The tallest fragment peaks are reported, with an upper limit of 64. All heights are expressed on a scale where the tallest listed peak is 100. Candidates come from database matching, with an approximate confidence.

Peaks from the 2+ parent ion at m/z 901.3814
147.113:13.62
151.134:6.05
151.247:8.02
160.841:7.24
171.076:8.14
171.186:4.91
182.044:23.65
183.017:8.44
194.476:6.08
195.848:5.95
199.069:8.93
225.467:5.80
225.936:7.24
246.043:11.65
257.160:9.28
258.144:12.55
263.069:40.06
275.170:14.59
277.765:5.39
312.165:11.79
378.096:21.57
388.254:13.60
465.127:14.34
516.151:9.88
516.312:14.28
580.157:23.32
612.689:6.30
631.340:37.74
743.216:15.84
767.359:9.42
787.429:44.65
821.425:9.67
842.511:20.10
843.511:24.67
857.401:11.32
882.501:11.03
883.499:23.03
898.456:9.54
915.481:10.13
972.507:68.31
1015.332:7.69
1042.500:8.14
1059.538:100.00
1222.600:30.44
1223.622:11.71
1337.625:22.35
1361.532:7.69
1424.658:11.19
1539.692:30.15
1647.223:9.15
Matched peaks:
y1 147.113
y2 275.170
y3 388.254
y4 516.312
y5 631.340
y7 787.429
y8 915.481
y9 972.507
y10 1059.538
y11 1222.600
y12 1337.625
y13 1424.658
y14 1539.692
b2 263.069
b3 378.096
b4 465.127
b5 580.157
b6 743.216
b9 1015.332
y2-H2O 257.160
y2-NH3 258.144
y8-NH3 898.456
y10-NH3 1042.500
b2-CH4SO 199.069
Shortlist:
1) DM(ox)DSDYSGQGVDQLQK, probability 0.99
Elemental formula: C72H112N20O32S | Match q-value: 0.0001 | Protein: Thymidylate synthase (Tyms, P07607) | Neutral mass: 1800.748 Da | Order not shown by the fragments: D1-M2, G10-V11

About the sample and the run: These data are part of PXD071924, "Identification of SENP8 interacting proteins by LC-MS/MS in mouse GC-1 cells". The analysed material came from Mus musculus. enzyme=trypsin. Measurements were performed with Orbitrap Fusion Lumos as the instrument. Fragments with a clear isotope pattern were recalculated as singly charged ions.